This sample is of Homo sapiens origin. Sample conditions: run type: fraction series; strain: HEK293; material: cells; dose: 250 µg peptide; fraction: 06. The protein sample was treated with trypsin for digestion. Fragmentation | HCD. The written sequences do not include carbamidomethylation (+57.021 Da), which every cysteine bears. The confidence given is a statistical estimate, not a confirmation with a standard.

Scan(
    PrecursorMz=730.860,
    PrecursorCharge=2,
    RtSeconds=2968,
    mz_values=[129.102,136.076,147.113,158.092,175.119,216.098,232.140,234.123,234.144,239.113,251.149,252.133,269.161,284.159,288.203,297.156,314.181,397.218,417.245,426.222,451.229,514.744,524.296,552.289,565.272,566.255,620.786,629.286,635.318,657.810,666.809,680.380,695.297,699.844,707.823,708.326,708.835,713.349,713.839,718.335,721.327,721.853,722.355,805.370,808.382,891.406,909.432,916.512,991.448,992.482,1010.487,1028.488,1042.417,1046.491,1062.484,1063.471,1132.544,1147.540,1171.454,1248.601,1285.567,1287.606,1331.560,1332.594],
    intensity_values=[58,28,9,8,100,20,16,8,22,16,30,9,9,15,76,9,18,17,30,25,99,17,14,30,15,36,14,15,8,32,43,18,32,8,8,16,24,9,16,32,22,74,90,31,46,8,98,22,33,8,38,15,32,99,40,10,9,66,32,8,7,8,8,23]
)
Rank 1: KGQTHTLEDFQ(+0.98)R
Confidence in the match: 99%
Calculated mass: 1459.7056 Da; Share of listed intensity explained: 55%; Protein: 3-hydroxyacyl-CoA dehydrogenase type-2 (HSD17B10, Q99714); Residues: 105-116; Organism: Homo sapiens
Ion assignments: {"y1-17": 158.092, "y1": 175.119, "internal TH": 239.113, "b3-17": 297.156, "b3": 314.181, "b4-18": 397.218, "y3": 451.229, "y8-18^2": 514.744, "a5": 524.296, "b5": 552.289, "y9-18^2": 565.272, "y4": 566.255, "b6-18": 635.318, "y11-18^2": 657.810, "y11^2": 666.809, "y5": 695.297, "precursor-18^2": 721.853, "precursor-18^2 iso1": 722.355, "y6": 808.382, "y7": 909.432, "b9-18": 992.482, "b9": 1010.487, "y8": 1046.491, "y9": 1147.540}